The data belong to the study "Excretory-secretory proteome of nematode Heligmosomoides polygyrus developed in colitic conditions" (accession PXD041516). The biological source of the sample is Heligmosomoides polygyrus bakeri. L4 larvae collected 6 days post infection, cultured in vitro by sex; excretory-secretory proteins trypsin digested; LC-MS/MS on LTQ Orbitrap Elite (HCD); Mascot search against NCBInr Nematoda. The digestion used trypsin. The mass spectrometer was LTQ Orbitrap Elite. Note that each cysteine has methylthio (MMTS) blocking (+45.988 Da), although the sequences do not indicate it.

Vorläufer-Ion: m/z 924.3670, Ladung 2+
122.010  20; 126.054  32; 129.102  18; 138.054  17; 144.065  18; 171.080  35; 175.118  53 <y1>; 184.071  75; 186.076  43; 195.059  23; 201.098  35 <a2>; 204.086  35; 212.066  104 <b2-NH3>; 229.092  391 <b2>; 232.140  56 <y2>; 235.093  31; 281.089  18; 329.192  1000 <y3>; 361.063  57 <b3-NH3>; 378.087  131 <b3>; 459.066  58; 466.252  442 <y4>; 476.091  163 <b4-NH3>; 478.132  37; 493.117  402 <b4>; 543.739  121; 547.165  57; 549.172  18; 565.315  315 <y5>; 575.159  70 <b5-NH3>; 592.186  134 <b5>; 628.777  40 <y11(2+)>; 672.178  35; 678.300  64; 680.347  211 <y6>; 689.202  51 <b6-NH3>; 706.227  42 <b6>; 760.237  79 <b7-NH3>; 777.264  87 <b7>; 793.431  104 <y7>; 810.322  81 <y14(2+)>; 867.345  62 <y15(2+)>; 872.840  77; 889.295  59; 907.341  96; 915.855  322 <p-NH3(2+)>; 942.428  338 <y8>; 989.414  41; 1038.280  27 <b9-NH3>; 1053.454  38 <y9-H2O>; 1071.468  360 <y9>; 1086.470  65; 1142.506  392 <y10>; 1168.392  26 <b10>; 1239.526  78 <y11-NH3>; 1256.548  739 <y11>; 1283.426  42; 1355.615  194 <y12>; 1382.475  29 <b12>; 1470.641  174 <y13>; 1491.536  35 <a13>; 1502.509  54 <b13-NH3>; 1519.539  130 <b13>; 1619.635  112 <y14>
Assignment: NNCDVNAECIDVHPGR
Certainty: very high
Calculated monoisotopic mass: 1846.7219 Da
Precursor error: -1.3 ppm
Share of listed intensity explained: 86%
Cleavages seen: 15 of 15
Taxon: Heligmosomoides polygyrus
Stretches of unproven order: none